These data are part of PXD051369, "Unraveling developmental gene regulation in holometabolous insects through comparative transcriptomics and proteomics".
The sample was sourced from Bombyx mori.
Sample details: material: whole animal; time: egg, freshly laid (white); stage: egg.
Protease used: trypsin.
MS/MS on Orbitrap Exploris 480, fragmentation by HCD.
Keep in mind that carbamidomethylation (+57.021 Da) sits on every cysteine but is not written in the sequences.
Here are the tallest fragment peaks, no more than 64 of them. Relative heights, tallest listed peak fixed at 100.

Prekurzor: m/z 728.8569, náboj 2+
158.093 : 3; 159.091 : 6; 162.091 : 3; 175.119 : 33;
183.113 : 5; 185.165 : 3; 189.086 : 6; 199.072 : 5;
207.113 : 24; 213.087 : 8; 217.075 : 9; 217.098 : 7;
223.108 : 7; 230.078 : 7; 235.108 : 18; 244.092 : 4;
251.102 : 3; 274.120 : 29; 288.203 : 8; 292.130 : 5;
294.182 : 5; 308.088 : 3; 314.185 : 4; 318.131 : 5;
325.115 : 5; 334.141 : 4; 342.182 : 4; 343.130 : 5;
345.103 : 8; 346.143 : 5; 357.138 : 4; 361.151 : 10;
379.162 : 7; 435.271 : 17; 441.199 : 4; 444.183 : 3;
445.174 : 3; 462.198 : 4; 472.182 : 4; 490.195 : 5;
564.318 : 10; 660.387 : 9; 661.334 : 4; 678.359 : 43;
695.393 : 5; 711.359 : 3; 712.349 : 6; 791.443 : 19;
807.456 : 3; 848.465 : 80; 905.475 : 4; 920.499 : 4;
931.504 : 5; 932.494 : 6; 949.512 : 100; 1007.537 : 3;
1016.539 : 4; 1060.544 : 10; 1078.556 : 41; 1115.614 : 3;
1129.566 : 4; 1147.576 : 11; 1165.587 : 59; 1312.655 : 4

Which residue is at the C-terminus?
Arginine, R.

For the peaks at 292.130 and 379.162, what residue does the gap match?
Difference 87.032, in line with serine (S) (residue mass 87.032).

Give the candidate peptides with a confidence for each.
GSFSETGINEFLR
Posterior probability: 99%

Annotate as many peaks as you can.
175.119 y1
288.203 y2
435.271 y3
564.318 y4
678.359 y5
791.443 y6
848.465 y7
949.512 y8
1078.556 y9
1165.587 y10
1312.655 y11
292.130 b3
379.162 b4
158.093 y1-NH3
661.334 y5-NH3
931.504 y8-H2O
932.494 y8-NH3
1060.544 y9-H2O
1147.576 y10-H2O
274.120 b3-H2O
361.151 b4-H2O
490.195 b5-H2O
207.113 int(SF-CO)
217.098 int(SF-H2O)
235.108 int(SF)
244.092 int(NE)
318.131 int(SET)

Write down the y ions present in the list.
y1, y2, y3, y4, y5, y6, y7, y8, y9, y10 and y11.

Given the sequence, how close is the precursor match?
Expected m/z 728.8570; deviation -0.1 ppm.

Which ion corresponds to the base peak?
The ion observed at m/z 949.512 is y8. It represents the last 8 residues (TGINEFLR), charge 1+.